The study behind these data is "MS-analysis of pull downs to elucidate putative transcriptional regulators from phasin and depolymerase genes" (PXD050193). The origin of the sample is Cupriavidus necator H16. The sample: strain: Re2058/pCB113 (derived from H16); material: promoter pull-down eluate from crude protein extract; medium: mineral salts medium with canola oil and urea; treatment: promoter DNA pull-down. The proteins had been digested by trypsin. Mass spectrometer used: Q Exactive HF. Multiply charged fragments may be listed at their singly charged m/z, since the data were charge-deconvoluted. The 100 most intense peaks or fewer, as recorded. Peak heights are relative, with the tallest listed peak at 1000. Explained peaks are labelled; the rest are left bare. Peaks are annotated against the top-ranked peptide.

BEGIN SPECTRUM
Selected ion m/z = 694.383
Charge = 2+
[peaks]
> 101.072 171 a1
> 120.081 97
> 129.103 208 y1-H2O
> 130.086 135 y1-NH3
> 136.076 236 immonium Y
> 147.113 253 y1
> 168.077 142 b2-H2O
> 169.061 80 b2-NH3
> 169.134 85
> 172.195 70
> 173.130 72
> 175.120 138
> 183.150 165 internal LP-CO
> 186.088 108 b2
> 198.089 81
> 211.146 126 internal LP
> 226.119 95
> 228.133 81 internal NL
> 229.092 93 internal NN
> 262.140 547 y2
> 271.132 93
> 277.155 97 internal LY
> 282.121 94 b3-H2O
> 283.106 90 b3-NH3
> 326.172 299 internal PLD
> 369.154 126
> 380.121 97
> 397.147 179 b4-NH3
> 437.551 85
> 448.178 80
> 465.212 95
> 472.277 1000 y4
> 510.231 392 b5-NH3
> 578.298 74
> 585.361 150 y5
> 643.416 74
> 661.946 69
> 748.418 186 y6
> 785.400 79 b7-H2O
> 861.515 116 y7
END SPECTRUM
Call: QGNNLLYLPLDK - high
Modified residues: none; Cleavages seen: 7 of 11; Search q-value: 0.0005; Protein's organism: Cupriavidus necator; Observed mass: 1386.751 Da; Stretches of unproven order: Q1-G2, N3-L5, P9-L10